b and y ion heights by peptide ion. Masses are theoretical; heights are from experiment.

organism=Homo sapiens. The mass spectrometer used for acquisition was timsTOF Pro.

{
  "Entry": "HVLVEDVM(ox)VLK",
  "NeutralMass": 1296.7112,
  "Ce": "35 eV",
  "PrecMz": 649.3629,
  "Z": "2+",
  "mz": [237.135,350.219,359.265,449.287,506.301,605.369,693.357,720.396,792.425,849.439,948.507,1038.529,1061.591,1160.660],
  "intensity": [79,70,67,77,100,51,12,83,48,100,67,28,74,27],
  "ann": ["b2","b3","y3","b4","y4","y5","b6","y6","b7","y7","y8","b9","y9","y10"]
}

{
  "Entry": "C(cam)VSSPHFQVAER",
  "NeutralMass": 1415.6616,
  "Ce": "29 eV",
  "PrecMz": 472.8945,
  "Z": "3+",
  "mz": [260.106,304.162,375.199,375.201,443.730,474.267,492.257,535.773,579.289,602.326,628.823,668.282,749.394,886.453,983.506,1070.538],
  "intensity": [49,38,49,64,100,49,80,41,21,82,46,11,75,32,61,10],
  "ann": ["b2","y2","y3","y6(2+)","y7(2+)","y4","y8(2+)","y9(2+)","y10(2+)","y5","y11(2+)","b6","y6","y7","y8","y9"]
}

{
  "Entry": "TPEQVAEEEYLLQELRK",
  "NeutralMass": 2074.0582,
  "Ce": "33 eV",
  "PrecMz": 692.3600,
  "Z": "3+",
  "mz": [303.214,328.150,337.203,393.745,416.298,450.287,456.209,531.819,545.341,555.277,596.340,626.314,660.862,673.399,725.383,755.357,760.901,786.483,810.436,874.465,884.400,899.567,938.986,964.984,987.513,1013.442,1062.631,1176.505,1191.673,1289.590,1320.716],
  "intensity": [6,55,35,28,30,25,95,52,100,48,75,60,75,100,43,24,45,94,47,50,7,65,66,13,70,59,29,48,7,20,24],
  "ann": ["y2","b3","y5(2+)","y6(2+)","y3","y7(2+)","b4","y8(2+)","y4","b5","y9(2+)","b6","y10(2+)","y5","y11(2+)","b7","y12(2+)","y6","y13(2+)","y14(2+)","b8","y7","y15(2+)","b16(2+)","y16(2+)","b9","y8","b10","y9","b11","y10"]
}

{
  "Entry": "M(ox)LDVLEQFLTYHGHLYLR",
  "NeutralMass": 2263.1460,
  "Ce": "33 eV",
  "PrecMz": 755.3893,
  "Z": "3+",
  "mz": [261.127,351.208,376.154,448.248,451.266,475.222,529.780,564.350,580.304,588.306,636.846,701.409,710.380,717.349,758.431,774.410,838.931,845.407,895.473,895.490,945.007,988.982,992.476,1002.521,1058.553,1059.062,1105.560,1159.601,1419.753],
  "intensity": [44,50,64,53,36,55,47,74,76,51,47,26,39,39,86,76,76,36,84,66,81,45,32,100,16,34,33,26,19],
  "ann": ["b2","y5(2+)","b3","y7(2+)","y3","b4","y8(2+)","y4","y9(2+)","b5","y10(2+)","y5","y11(2+)","b6","y6","y12(2+)","y13(2+)","b7","y14(2+)","y7","y15(2+)","b16(2+)","b8","y16(2+)","y8","y17(2+)","b9","y9","y11"]
}

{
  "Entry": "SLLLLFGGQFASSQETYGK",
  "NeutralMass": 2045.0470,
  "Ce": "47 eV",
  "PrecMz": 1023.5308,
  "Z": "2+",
  "mz": [201.123,314.207,367.198,427.292,468.245,540.376,597.288,687.444,725.346,744.465,801.487,812.378,899.411,929.545,970.448,1076.614,1117.516,1245.575,1302.596,1359.618,1506.686,1619.770],
  "intensity": [7,66,22,100,38,59,51,10,35,20,41,41,52,19,41,26,36,35,42,19,34,7],
  "ann": ["b2","b3","y3","b4","y4","b5","y5","b6","y6","b7","b8","y7","y8","b9","y9","b10","y10","y11","y12","y13","y14","y15"]
}

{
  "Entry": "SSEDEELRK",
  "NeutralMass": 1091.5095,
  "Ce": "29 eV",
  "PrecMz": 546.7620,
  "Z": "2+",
  "mz": [304.114,416.298,419.141,545.341,548.183,674.383,677.226,789.410,918.453,946.411,1005.485],
  "intensity": [100,40,87,40,48,93,11,80,55,42,29],
  "ann": ["b3","y3","b4","y4","b5","y5","b6","y6","y7","b8","y8"]
}